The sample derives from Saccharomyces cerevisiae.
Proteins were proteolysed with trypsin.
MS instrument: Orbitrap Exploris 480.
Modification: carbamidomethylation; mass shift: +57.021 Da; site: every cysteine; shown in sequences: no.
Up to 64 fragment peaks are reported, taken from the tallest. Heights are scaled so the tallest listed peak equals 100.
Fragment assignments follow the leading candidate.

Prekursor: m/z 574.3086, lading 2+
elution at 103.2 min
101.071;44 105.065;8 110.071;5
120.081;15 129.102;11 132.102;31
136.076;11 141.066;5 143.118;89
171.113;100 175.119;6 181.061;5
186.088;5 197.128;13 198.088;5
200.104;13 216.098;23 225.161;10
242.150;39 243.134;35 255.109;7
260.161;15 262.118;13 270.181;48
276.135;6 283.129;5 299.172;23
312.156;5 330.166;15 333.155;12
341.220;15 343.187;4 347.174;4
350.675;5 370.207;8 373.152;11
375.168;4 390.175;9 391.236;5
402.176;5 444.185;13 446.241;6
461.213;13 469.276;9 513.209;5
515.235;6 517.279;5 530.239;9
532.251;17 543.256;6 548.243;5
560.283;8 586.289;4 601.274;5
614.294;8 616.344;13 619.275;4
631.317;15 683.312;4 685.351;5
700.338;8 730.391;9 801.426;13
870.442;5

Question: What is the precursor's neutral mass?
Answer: The calculation (m/z − 1.00728) × 2 returns 1146.603 Da.

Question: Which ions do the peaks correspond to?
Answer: 171.113 b2; 143.118 a2; 270.181 b3; 101.071 imm. Q; 242.150 y2-H2O; 243.134 y2-NH3; 132.102 y1; 216.098 int. SQ; 299.172 int. VAQ; 330.166 y3-NH3; 260.161 y2; 341.220 b4; 120.081 imm. F; 262.118 int. FN; 801.426 b8; 461.213 int. AQFN; 616.344 b6; 200.104 int. AQ; 333.155 int. FNA; 390.175 int. QFN; 730.391 b7; 469.276 b5; 276.135 int. QF; 446.241 int. VAQF; 198.088 int. SQ-H2O; 186.088 int. NA; 870.442 b9-H2O; 347.174 int. AQF

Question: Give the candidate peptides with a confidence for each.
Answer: AVVAQFNASQL, probability 0.99